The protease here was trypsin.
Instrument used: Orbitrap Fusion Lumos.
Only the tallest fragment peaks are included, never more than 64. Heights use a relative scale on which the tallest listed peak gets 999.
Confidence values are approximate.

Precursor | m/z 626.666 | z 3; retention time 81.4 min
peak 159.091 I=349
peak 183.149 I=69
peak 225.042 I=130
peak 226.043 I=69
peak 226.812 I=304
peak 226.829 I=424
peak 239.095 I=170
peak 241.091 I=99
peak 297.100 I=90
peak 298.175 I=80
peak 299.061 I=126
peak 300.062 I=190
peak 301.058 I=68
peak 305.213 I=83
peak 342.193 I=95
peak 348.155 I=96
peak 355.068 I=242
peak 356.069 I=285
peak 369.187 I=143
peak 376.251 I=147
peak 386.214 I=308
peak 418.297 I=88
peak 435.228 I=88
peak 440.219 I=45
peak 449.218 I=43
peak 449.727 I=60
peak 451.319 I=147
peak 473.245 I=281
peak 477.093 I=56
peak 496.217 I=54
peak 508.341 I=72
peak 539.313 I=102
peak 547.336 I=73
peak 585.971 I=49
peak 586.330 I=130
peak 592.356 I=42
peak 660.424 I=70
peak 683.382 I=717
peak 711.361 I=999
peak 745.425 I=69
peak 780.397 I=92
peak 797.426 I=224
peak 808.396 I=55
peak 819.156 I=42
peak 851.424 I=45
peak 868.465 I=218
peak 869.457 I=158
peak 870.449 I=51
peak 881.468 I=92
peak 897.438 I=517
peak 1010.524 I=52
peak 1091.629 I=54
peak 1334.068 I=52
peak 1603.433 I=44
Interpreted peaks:
| m/z | ion |
|---|---|
| 386.214 | y4 |
| 473.245 | y5 |
| 586.330 | y6 |
| 683.382 | y7 |
| 342.193 | y7++ |
| 797.426 | y8 |
| 868.465 | y9 |
| 376.251 | b1 |
| 539.313 | b2 |
| 711.361 | b4 |
| 897.438 | b5 |
| 1010.524 | b6 |
| 369.187 | y4-NH3 |
| 780.397 | y8-NH3 |
| 298.175 | int(PLS) |
| 159.091 | immonium W |
| 305.213 | whole tag |
Potential peptides: {"(tmtpro)-AYGDWLANPLSPGGR": "99%"}
Modifications: a TMTpro tag on the N-terminus
Theoretical neutral mass: 1876.9756 Da
Share of listed intensity explained: 54%
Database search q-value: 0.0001